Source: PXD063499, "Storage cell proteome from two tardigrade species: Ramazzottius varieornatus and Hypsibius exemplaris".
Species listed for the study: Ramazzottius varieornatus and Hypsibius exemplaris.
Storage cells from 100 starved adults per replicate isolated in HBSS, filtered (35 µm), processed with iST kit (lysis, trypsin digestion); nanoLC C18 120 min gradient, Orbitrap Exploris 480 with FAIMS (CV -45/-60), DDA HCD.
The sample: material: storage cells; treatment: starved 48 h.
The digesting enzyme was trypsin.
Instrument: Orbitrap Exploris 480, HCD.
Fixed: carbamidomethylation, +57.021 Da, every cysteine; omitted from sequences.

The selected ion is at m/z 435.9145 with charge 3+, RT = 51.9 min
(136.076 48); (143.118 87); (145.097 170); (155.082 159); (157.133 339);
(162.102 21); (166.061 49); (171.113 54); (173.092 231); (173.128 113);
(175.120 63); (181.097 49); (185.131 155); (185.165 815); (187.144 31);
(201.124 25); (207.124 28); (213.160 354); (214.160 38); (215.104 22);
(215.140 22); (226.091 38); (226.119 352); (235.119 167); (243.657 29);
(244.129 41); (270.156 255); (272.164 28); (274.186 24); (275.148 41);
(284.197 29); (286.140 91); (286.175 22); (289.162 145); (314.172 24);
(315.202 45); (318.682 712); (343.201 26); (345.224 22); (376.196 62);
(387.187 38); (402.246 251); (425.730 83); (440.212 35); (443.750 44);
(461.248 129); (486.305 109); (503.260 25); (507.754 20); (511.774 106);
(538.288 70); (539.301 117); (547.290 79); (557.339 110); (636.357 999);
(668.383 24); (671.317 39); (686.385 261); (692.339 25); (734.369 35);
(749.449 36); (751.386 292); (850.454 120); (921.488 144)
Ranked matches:
1. VLATAVDPHLGGR: confident, 99%
PTMs: none
Chemical formula: C57H96N18O17
Calculated monoisotopic mass: 1304.7201 Da
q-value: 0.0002
Source protein: HSP70-5 (RvY_17642-1, A0A1D1W3L0)
Protein positions: 266-278
Neutral mass: 1304.722 Da
Residues whose order the peaks leave open: V1-L2
Peak annotations:
(136.076 48) "n/a"; (143.118 87) "int. AV-CO"; (145.097 170) "int. AT-CO"; (155.082 159) "int. AT-H2O"; (157.133 339) "n/a";
(162.102 21) "n/a"; (166.061 49) "n/a"; (171.113 54) "int. AV"; (173.092 231) "int. AT"; (173.128 113) "n/a";
(175.120 63) "y1"; (181.097 49) "n/a"; (185.131 155) "n/a"; (185.165 815) "a2"; (187.144 31) "n/a";
(201.124 25) "n/a"; (207.124 28) "int. PH-CO"; (213.160 354) "b2"; (214.160 38) "n/a"; (215.104 22) "int. VD";
(215.140 22) "n/a"; (226.091 38) "n/a"; (226.119 352) "int. ATA-H2O"; (235.119 167) "int. PH"; (243.657 29) "n/a";
(244.129 41) "int. ATA"; (270.156 255) "y5++"; (272.164 28) "n/a"; (274.186 24) "n/a"; (275.148 41) "n/a";
(284.197 29) "b3"; (286.140 91) "int. AVD"; (286.175 22) "int. LAT"; (289.162 145) "y3"; (314.172 24) "n/a";
(315.202 45) "n/a"; (318.682 712) "y6++"; (343.201 26) "n/a"; (345.224 22) "n/a"; (376.196 62) "y7++";
(387.187 38) "int. TAVD"; (402.246 251) "y4"; (425.730 83) "y8++"; (440.212 35) "n/a"; (443.750 44) "n/a";
(461.248 129) "y9++"; (486.305 109) "n/a"; (503.260 25) "y10-NH3++"; (507.754 20) "n/a"; (511.774 106) "y10++";
(538.288 70) "y11-H2O++"; (539.301 117) "y5"; (547.290 79) "y11++"; (557.339 110) "n/a"; (636.357 999) "y6";
(668.383 24) "n/a"; (671.317 39) "n/a"; (686.385 261) "n/a"; (692.339 25) "n/a"; (734.369 35) "n/a";
(749.449 36) "n/a"; (751.386 292) "y7"; (850.454 120) "y8"; (921.488 144) "y9"